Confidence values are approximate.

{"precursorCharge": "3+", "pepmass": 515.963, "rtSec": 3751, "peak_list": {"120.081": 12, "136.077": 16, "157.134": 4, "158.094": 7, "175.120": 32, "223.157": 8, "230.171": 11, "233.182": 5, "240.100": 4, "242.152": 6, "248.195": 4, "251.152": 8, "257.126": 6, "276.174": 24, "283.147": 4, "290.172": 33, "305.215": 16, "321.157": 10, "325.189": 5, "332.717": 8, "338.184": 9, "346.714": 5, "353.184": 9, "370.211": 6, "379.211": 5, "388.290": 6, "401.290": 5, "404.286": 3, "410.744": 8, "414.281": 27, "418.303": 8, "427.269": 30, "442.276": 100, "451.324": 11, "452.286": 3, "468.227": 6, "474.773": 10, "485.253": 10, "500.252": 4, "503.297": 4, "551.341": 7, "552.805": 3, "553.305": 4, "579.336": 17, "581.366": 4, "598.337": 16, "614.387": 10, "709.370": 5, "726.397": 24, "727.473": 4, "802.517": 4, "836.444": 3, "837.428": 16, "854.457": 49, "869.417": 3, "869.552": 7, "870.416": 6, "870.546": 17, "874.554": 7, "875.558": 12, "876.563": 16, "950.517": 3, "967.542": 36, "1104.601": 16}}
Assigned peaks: b1 (442.28), y6 (854.46), y7 (967.54), b2++ (290.17), y1 (175.12), a1 (414.28), y5 (726.40), b2 (579.34), y8 (1104.60), y4 (598.34), y6-NH3 (837.43), cleaved tag (305.22), Y immonium (136.08), F immonium (120.08), y2-NH3 (321.16), y3 (485.25), b5++ (474.77), y2 (338.18), internal HL-CO (223.16), b4++ (410.74), internal HL (251.15), a2 (551.34), y1-NH3 (158.09), internal LQ (242.15), internal QQ (257.13), internal LQQ (370.21), y3-NH3 (468.23), y5-NH3 (709.37), internal HLQ (379.21), b3++ (346.71), y8++ 13C (553.31), y8++ (552.81), y7-NH3 (950.52)
Leading candidate: [TMTpro]-HHLQQLFYR
Confidence in the match: 99%
Formula: C66[13C]7H109N19[15N]2O16 | Share of listed intensity explained: 69% | Cleavages seen: 8 of 8 | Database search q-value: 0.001 | Protein match: Zinc transporter ZIP6 (Slc39a6, Q8C145) | Position in protein: 56-64 | Measured neutral mass: 1544.867 Da

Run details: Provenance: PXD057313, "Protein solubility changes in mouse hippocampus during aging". The sample derives from Mus musculus. Sample details: run type: fraction series; material: hippocampus; fraction: 14. Protease used: trypsin. The fragmentation method was HCD, and the measurements were made on Orbitrap Exploris 480.